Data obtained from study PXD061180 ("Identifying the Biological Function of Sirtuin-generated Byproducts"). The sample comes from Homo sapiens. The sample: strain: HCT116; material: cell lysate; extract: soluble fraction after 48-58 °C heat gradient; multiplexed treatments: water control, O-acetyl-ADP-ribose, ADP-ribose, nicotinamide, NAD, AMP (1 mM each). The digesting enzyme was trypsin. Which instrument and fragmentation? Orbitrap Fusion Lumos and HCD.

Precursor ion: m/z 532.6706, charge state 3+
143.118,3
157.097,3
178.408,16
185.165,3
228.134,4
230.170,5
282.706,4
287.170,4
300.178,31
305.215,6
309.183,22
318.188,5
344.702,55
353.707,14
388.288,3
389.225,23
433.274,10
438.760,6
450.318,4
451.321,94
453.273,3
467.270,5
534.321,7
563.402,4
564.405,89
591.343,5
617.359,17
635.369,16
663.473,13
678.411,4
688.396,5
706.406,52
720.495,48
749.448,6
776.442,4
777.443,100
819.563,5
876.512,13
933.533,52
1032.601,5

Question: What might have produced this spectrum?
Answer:
- [TMTpro]-QTTAAVGVLK[TMTpro], probability 99%

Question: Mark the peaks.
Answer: 777.443 -> b5, 451.321 -> y1, 564.405 -> y2, 706.406 -> b4, 933.533 -> b7, 720.495 -> y4, 617.359 -> b3-H2O, 635.369 -> b3, 663.473 -> y3, 876.512 -> b6, 433.274 -> b1, 534.321 -> b2, 749.448 -> a5, 305.215 -> tag ion, 1032.601 -> b8, 688.396 -> b4-H2O, 819.563 -> y5, 282.706 -> y2++, 228.134 -> AVG internal, 678.411 -> a4, 157.097 -> VG internal

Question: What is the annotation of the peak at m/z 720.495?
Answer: You are looking at y4 at m/z 720.495, which corresponds to the last 4 residues (GVLK), charge 1+.

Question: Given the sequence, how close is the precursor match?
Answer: Against the calculated m/z of 532.6707, the error is -0.2 ppm.